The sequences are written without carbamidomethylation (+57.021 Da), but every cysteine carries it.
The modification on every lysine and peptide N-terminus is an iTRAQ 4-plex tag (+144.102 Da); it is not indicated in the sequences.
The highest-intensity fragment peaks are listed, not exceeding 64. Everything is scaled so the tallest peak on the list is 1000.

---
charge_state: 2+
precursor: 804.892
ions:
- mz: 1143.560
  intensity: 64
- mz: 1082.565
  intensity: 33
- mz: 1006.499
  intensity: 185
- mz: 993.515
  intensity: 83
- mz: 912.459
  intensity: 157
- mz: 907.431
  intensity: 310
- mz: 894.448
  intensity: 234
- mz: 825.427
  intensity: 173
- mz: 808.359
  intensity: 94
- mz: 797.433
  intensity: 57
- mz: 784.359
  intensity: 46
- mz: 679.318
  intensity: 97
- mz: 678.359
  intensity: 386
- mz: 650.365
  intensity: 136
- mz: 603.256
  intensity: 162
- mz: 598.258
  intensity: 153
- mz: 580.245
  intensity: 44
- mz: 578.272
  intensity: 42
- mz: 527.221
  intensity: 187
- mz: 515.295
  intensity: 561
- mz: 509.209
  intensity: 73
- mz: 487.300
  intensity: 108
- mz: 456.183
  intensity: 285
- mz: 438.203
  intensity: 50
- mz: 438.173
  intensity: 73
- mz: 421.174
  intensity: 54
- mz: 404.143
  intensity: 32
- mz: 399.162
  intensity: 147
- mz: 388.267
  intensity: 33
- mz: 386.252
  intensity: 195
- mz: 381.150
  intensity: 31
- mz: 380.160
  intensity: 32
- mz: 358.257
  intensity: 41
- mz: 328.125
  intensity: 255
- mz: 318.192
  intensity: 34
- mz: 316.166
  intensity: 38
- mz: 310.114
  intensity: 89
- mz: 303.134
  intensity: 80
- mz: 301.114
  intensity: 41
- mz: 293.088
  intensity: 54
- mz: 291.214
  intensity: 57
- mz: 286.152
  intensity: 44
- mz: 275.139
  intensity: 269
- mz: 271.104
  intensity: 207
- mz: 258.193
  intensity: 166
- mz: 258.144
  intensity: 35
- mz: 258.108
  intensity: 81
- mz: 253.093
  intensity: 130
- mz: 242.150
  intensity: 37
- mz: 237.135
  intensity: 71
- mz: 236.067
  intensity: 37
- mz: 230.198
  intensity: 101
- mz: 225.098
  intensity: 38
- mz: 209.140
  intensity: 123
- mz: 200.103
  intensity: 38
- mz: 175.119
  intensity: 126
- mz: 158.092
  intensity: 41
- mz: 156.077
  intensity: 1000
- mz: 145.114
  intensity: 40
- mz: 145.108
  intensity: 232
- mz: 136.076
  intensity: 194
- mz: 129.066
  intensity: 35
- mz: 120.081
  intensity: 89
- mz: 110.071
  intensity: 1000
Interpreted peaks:
- y1, 156.077
- y2, 271.104
- y3, 328.125
- y4, 399.162
- y5, 456.183
- y6, 527.221
- y7, 598.258
- y9, 784.359
- b1, 258.193
- b2, 386.252
- b3, 515.295
- b4, 678.359
- b5, 825.427
- b6, 912.459
- b8, 1082.565
- y2-H2O, 253.093
- y3-H2O, 310.114
- y4-H2O, 381.150
- y5-H2O, 438.173
- y6-H2O, 509.209
- y7-H2O, 580.245
- y8-H2O, 679.318
- b6-H2O, 894.448
- b7-H2O, 993.515
- a1, 230.198
- a2, 358.257
- a3, 487.300
- a4, 650.365
- a5, 797.433
- int(AG), 129.066
- int(AAG), 200.103
- int(VAA), 242.150
- int(QE), 258.108
- int(SVA), 258.144
- int(GAGD), 301.114
- int(QEY), 421.174
- imm H, 110.071
- imm F, 120.081
- imm Y, 136.076
- tag ion, 145.108
Peptide call: LQEYFSVAAGAGDH
Confidence: almost certain
Other candidates: none close
Calculated mass: 1607.7702 Da; Share of listed intensity explained: 77%; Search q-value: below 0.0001; Protein match: Inosine triphosphate pyrophosphatase (Itpa, Q9D892); Position in protein: 185-198; Taxon: Mus musculus; Order not fixed by the main ion series: none

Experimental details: Origin (species): Mus musculus. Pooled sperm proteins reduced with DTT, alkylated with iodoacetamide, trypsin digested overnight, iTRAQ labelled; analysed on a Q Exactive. Digestion of the proteins employed trypsin. The experiment used Q Exactive as its mass spectrometer.